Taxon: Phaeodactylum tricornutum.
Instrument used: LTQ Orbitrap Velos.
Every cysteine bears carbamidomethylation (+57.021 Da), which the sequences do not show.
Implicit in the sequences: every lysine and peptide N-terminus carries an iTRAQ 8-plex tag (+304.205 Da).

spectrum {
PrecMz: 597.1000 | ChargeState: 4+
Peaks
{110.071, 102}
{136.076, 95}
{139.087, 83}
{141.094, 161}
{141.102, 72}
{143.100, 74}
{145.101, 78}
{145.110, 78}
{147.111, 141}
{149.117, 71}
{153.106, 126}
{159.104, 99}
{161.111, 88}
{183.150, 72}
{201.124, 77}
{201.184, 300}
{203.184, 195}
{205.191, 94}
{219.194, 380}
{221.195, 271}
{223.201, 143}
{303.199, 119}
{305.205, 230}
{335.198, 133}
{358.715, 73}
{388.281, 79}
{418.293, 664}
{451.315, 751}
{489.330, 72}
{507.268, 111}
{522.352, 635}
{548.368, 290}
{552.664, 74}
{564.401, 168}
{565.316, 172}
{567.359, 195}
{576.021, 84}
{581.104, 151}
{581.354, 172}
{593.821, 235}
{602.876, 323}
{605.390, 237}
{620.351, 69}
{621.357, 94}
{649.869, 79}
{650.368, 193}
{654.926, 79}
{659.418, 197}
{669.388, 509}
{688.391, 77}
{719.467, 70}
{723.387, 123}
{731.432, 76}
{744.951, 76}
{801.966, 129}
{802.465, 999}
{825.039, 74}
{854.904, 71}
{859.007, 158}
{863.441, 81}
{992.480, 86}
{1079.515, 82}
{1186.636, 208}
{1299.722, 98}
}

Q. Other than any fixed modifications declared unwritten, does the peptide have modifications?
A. Yes, the peptide carries oxidation on M12.

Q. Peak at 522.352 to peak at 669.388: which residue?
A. The gap comes to 147.036. The residue that fits is methionine (M) with oxidation, residue mass 147.035.

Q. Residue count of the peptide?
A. 14 residues long.

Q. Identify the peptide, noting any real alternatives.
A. IPAKDALGNDIM(+15.99)AK - 0.99

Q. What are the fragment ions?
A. 303.199: y3-CH4SO²⁺, 335.198: y3²⁺, 418.293: b1, 451.315: y1, 522.352: y2, 567.359: b5²⁺, 581.104: prec-CH4SO⁴⁺, 581.354: prec-CH4SO⁴⁺ iso1, 602.876: b6²⁺, 605.390: y3-CH4SO, 659.418: b7²⁺, 669.388: y3, 744.951: b9²⁺, 802.465: b10²⁺, 859.007: b11²⁺

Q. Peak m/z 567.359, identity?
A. m/z 567.359: b5²⁺, the first 5 residues (IPAKD), charge 2+.

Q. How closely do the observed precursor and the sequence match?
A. theoretical_mz=597.1039; error=-6.6 ppm.